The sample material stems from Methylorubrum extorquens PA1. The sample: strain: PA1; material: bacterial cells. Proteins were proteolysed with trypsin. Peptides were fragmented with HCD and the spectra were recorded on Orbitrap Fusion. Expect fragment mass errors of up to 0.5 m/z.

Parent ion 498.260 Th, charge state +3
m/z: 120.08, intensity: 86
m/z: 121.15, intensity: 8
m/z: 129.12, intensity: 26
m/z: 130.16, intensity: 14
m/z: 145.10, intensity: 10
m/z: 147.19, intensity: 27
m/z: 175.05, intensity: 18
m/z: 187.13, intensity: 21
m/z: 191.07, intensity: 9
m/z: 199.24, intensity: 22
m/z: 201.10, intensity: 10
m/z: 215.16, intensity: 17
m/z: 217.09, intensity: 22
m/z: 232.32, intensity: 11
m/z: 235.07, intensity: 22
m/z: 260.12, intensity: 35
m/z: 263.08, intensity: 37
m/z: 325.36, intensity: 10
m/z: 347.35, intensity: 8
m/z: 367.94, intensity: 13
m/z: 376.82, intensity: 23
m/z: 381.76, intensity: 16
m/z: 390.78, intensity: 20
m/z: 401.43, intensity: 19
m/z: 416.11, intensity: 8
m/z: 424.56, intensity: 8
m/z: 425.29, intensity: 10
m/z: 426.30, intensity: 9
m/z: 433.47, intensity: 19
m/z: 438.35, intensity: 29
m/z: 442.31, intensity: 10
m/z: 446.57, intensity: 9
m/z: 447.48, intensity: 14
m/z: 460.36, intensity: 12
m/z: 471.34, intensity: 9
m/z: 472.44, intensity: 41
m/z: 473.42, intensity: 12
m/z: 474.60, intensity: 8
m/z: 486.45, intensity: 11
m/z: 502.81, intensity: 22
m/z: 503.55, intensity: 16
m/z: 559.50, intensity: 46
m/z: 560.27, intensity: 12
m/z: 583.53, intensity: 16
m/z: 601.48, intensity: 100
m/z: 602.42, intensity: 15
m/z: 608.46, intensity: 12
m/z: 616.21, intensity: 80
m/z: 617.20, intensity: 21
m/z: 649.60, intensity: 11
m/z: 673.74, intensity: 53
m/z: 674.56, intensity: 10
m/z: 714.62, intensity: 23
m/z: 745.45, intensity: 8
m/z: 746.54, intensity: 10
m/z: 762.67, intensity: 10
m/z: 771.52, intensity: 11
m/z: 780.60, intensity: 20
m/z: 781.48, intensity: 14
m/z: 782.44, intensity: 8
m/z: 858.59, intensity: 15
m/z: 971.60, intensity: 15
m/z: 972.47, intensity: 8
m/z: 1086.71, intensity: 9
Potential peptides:
1. FDLIEGRSDAELK, 0.99
Elemental formula: C65H105N17O23 | Theoretical neutral mass: 1491.7569 Da | Intensity explained: 40% | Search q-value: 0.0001 | Measured neutral mass: 1491.758 Da | Residues whose order the peaks leave open: F1-D2, G6-R7, S8-D9, A10-E11
Annotated peaks:
120.08  imm. F
129.12  y1-H2O
147.19  y1
235.07  a2
260.12  y2
263.08  b2
416.11  b7^2
438.35  y8^2
442.31  y4-H2O
460.36  y4
471.34  b4-H2O
502.81  y9^2
559.50  y10^2
608.46  b11-H2O^2
616.21  y11^2
673.74  b12^2 or y12^2